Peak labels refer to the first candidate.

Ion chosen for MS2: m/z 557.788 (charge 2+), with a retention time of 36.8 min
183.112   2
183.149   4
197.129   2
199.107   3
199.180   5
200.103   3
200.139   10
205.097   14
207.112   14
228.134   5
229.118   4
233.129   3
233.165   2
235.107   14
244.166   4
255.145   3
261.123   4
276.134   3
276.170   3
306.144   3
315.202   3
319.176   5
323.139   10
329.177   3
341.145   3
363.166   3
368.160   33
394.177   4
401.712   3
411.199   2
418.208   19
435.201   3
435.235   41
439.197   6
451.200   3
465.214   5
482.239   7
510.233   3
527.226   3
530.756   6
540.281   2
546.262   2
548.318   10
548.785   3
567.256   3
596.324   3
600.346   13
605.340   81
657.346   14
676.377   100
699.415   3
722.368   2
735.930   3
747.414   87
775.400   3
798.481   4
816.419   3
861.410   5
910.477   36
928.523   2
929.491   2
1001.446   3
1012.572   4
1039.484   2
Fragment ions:
* 435.235 = y3 +PYR
* 548.318 = y4 +I
* 605.340 = y5 +G
* 676.377 = y6 +A
* 747.414 = y7 +A
* 910.477 = y8 +Y
* 205.097 = b2 +GF
* 368.160 = b3 +Y
* 439.197 = b4 +A
* 510.233 = b5 +A
* 567.256 = b6 +G
* 418.208 = y3-NH3
* 411.199 = a4
* 482.239 = a5
* 548.785 = prec-H2O^2
* 200.103 = AAG internal
* 207.112 = YA-CO internal
* 233.129 = PY-CO internal
* 235.107 = YA internal
* 261.123 = PY internal
* 306.144 = YAA internal
* 363.166 = YAAG internal
Ranking:
  GFYAAGIPYR (high, 99%)
Modified residues: none | Matched intensity: 74% | Bond coverage: 6 of 9 | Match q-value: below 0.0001 | Taxon: Chaetomium thermophilum | Neutral mass: 1113.561 Da | Order taken from the database: G1-F2, P8-R10

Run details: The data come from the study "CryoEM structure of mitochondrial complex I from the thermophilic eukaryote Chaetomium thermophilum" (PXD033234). Sample origin: Thermochaetoides thermophila. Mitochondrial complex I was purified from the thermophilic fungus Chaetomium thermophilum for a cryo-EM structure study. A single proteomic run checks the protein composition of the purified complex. Protease for the digest: trypsin. Spectra from Orbitrap Fusion Lumos, fragmentation method HCD.